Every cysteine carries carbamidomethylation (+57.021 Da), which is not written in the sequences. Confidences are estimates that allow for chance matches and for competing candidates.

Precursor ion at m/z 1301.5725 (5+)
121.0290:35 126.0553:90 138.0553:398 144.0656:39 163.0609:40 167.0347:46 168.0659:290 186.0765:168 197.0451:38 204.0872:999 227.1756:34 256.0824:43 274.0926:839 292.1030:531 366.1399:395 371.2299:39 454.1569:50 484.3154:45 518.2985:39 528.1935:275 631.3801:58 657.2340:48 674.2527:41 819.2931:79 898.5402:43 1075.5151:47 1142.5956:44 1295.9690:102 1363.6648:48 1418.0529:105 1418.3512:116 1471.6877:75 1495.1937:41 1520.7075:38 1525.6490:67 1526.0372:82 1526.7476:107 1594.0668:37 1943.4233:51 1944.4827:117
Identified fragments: no ion series assigned
Candidate: unknown
Precursor neutral mass: 6502.826 Da

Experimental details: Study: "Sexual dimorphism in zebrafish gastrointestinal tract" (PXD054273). Organism of origin: Danio rerio. Experimental condition: material: gastrointestinal tract. Proteins were digested with trypsin. Fragmentation was carried out by HCD, with Q Exactive HF as the instrument.